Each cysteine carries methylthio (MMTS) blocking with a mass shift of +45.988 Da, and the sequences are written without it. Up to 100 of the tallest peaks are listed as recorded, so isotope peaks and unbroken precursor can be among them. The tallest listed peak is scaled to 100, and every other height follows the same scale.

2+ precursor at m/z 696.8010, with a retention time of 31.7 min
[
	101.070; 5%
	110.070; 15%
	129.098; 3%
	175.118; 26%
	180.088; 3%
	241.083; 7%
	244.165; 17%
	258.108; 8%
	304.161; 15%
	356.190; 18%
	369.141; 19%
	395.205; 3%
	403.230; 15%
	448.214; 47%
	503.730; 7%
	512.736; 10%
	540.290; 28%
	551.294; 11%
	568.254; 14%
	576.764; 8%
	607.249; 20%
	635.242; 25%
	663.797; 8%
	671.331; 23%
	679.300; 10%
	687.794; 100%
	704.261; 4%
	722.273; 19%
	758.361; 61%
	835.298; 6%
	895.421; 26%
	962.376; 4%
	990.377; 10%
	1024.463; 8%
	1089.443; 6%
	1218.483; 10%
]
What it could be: {"(pyro)-QEQEHSMHVER": 0.99}
Calculated monoisotopic mass: 1391.5888 Da; Explained intensity: 88%; Backbone bonds with an ion: 9 of 10; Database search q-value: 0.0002
Ions assigned: y1 at 175.12, y2 at 304.16, y3 at 403.23, y4 at 540.29, y5 at 671.33, y6 at 758.36, y7 at 895.42, y7++ at 448.21, y8 at 1024.46, y8++ at 512.74, y9++ at 576.76, b2 at 241.08, b3 at 369.14, b5 at 635.24, b6 at 722.27, b8 at 990.38, b9 at 1089.44, b10 at 1218.48, y8-H2O++ at 503.73, y9-NH3++ at 568.25, b6-H2O at 704.26, b7-H2O at 835.30, a5 at 607.25, a8 at 962.38, precursor-H2O++ at 687.79, int. EQ at 258.11, imm. Q at 101.07, imm. H at 110.07

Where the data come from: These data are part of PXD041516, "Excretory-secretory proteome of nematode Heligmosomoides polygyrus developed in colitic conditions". Material from Heligmosomoides polygyrus bakeri was analysed. The sample: material: excretory-secretory products; time: L4 stage (6 days post infection). Digestion of the proteins employed trypsin. The instrument in this experiment was LTQ Orbitrap Elite.